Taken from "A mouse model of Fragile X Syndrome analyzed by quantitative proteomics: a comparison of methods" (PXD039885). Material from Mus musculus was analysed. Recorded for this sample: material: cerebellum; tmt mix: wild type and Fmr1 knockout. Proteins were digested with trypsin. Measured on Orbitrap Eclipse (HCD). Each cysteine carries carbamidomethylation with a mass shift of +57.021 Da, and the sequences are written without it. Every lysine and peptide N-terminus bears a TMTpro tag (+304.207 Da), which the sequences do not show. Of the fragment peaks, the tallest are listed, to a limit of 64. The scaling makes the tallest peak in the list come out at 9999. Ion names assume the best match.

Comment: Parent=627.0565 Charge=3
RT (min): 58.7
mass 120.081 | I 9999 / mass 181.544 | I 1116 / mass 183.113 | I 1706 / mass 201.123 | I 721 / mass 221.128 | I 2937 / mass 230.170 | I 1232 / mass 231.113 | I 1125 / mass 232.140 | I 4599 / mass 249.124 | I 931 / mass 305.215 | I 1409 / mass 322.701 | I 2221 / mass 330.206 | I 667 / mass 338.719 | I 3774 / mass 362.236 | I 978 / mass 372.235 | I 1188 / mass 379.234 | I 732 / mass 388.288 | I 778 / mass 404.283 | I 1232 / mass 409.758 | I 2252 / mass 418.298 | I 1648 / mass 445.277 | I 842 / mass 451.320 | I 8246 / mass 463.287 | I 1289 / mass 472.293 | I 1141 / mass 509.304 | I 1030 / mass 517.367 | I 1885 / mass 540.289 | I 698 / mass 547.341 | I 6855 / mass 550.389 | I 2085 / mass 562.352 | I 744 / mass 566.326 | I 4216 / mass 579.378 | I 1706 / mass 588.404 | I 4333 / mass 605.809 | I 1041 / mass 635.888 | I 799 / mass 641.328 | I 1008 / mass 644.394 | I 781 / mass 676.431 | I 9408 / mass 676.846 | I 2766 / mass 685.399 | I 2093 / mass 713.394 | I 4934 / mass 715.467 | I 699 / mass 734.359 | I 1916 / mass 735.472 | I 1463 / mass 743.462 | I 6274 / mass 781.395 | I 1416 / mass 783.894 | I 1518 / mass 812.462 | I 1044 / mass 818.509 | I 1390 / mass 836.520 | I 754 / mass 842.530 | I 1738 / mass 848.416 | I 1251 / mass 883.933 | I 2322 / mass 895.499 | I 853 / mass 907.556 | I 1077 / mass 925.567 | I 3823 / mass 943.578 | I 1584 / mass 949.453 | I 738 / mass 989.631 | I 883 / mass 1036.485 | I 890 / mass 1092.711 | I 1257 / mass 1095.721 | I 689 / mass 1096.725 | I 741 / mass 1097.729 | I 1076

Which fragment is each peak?
y1 +K	451.320
y2 +Q	579.378
y3 +P	676.431
y3++	338.719
b1 +L	418.298
b2 +E	547.341
b3 +P	644.394
b4 +V	743.462
b5 +V	842.530
b6 +T	943.578
y2-NH3	562.352
y3-NH3++	330.206
b6-H2O	925.567
a4	715.467
VT-H2O internal	183.113
VT internal	201.123
TF-CO internal	221.128
TF-H2O internal	231.113
TF internal	249.124
F immonium	120.081
cleaved tag	305.215

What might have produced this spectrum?
LEPVVTFLPQK
Match confidence: 99%
Close rivals: nothing close

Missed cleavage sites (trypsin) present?
No missed sites.

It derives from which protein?
Telomerase Cajal body protein 1 (Wrap53, Q8VC51), residues 436 to 446.

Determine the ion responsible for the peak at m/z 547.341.
m/z 547.341 = b2; the first 2 residues (LE), charge 1+.